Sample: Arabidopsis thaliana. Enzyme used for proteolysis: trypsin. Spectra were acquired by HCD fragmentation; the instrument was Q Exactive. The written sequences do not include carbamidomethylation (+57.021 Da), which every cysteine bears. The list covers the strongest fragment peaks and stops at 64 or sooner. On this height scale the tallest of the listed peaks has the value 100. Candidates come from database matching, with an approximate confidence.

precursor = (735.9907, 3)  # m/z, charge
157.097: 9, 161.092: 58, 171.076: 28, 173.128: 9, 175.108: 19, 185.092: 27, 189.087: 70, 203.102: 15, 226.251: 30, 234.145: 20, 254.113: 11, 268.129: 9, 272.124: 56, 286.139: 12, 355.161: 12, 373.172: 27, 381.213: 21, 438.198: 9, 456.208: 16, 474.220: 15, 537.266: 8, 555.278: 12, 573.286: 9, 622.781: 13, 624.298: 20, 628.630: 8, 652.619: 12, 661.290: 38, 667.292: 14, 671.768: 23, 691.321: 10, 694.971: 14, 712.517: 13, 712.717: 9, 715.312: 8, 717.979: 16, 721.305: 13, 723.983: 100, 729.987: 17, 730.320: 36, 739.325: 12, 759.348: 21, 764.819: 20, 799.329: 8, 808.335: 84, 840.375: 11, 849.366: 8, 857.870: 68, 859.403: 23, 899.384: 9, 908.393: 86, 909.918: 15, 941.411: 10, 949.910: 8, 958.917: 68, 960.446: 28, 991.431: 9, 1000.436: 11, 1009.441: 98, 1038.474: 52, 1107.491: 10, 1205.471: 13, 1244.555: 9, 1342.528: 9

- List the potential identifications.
  - STTTTVSSVHS[Phospho]PTTDQDFSK (confidence 99%)

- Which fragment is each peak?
  1009.441 (y18^2), 908.393 (y16^2), 808.335 (y14^2), 189.087 (b2), 958.917 (y17^2), 857.870 (y15^2), 161.092 (a2), 272.124 (b3-H2O), 1038.474 (y9), 730.320 (p-NH3^3), 171.076 (b2-H2O), 960.446 (y18-H3PO4^2), 185.092 (internal TT-H2O), 373.172 (b4-H2O), 671.768 (y11^2), 859.403 (y16-H3PO4^2), 381.213 (y3), 759.348 (y14-H3PO4^2), 764.819 (y13^2), 624.298 (y5), 234.145 (y2), 175.108 (internal TT-CO), 729.987 (p-H2O^3), 203.102 (internal TT), 474.220 (b5-H2O), 721.305 (y12^2), 1205.471 (y10), 622.781 (y11-H3PO4^2), 739.325 (y6), 1000.436 (y18-H2O^2), 840.375 (y7), 1107.491 (y10-H3PO4), 899.384 (y16-H2O^2), 573.286 (b6-H2O), 1244.555 (y11-H3PO4), 1342.528 (y11), 949.910 (y17-H2O^2), 799.329 (y14-H2O^2)